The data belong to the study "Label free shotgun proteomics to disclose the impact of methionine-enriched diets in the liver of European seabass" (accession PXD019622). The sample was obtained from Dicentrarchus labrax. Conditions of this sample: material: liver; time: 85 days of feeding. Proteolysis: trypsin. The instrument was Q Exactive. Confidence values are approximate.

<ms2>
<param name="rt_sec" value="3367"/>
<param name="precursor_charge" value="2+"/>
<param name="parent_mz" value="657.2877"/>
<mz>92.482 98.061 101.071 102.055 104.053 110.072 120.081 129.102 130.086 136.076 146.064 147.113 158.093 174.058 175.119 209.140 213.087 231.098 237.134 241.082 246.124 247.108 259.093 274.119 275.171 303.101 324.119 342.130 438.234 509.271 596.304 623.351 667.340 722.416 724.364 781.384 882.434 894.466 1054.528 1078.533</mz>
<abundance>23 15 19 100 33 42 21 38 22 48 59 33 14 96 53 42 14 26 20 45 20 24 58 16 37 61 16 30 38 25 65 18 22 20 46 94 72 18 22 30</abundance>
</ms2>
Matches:
1) [Acetyl]-MEETGGASAYGAK (99%)
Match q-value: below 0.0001
Measured neutral mass: 1312.561 Da
Residues whose order the peaks leave open: G11-A12
Fragment matches:
m/z 102.06: Imm-E
m/z 174.06: b1
m/z 781.38: y9
m/z 882.43: y10
m/z 596.30: y6
m/z 303.10: b2
m/z 146.06: a1
m/z 259.09: internal-EE
m/z 136.08: Imm-Y
m/z 724.36: y8
m/z 241.08: internal-EE-H2O
m/z 129.10: y1-H2O
m/z 438.23: y4
m/z 275.17: y3
m/z 104.05: Imm-M
m/z 147.11: y1
m/z 231.10: internal-ET
m/z 509.27: y5
m/z 130.09: y1-NH3
m/z 667.34: y7
m/z 213.09: internal-ET-H2O